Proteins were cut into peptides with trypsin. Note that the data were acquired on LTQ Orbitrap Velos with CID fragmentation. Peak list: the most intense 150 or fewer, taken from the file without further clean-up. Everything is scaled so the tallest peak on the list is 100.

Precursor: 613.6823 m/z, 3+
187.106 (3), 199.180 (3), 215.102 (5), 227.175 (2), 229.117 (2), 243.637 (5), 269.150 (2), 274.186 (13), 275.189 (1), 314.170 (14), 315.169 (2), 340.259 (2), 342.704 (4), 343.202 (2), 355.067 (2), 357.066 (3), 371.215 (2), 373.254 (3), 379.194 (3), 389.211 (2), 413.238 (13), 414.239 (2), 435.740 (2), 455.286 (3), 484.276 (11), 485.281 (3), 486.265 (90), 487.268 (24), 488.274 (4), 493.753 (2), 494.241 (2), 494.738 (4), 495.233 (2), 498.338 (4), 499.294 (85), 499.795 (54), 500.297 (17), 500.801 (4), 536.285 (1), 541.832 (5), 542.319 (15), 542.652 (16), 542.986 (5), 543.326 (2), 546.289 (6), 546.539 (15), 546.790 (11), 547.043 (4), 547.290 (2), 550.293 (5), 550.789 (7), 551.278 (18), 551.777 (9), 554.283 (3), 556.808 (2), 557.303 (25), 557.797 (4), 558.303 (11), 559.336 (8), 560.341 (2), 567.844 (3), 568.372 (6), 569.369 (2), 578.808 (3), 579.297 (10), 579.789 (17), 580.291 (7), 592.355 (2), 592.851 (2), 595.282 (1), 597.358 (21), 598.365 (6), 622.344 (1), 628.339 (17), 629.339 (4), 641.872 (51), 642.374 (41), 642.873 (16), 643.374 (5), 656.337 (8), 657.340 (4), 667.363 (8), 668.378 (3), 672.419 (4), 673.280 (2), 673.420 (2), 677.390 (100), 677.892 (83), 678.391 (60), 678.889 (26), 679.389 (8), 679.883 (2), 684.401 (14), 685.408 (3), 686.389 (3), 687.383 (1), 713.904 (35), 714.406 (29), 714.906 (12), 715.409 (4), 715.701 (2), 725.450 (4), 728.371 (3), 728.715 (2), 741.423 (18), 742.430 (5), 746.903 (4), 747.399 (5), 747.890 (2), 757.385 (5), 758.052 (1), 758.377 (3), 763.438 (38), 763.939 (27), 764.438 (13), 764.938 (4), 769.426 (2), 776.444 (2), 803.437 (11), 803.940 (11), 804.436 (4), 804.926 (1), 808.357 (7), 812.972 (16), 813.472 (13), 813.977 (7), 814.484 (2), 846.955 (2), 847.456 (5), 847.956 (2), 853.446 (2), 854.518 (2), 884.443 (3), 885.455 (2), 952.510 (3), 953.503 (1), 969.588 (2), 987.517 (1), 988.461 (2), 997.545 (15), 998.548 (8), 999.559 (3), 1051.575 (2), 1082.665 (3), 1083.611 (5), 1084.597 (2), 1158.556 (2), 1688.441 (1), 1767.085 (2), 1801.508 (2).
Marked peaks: 274.186 y2 | 389.211 y3 | 486.265 y4 | 243.637 y4 2+ | 557.303 y5 | 628.339 y6 | 757.385 y7 | 379.194 y7 2+ | 435.740 y8 2+ | 557.797 y10 2+ | 713.904 y13 2+ | 763.438 y14 2+ | 812.972 y15 2+ | 542.319 y15 3+ | 215.102 b2 | 314.170 b3 | 413.238 b4 | 484.276 b5 | 597.358 b6 | 725.450 b7 | 1082.665 b10 | 541.832 b10 2+ | 641.872 b12 2+ | 677.390 b13 2+ | 853.446 y8-NH3 | 187.106 a2 | 275.189 y2 isotope | 414.239 b4 isotope | 485.281 b5 isotope | 487.268 y4 isotope | 488.274 y4 2nd isotope | 542.652 y15 3+ isotope | 542.986 y15 3+ 2nd isotope | 558.303 y5 isotope | 598.365 b6 isotope | 629.339 y6 isotope | 642.374 b12 2+ isotope | 642.873 b12 2+ 2nd isotope | 643.374 b12 2+ 3rd isotope | 677.892 b13 2+ isotope | 678.391 b13 2+ 2nd isotope | 678.889 b13 2+ 3rd isotope | 714.406 y13 2+ isotope | 714.906 y13 2+ 2nd isotope | 715.409 y13 2+ 3rd isotope | 763.939 y14 2+ isotope | 764.438 y14 2+ 2nd isotope | 764.938 y14 2+ 3rd isotope | 813.472 y15 2+ isotope | 813.977 y15 2+ 2nd isotope | 814.484 y15 2+ 3rd isotope
Sequences that fit:
1) DVVVALKPFLEAAPDVR | 99%
Modifications: none
Formula: C85H139N21O24
Calculated monoisotopic mass: 1838.0302 Da
Error: -2.8 ppm
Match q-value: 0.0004
Precursor neutral mass: 1838.025 Da
Order not fixed by the main ion series: D1-V2, P8-F9, V16-R17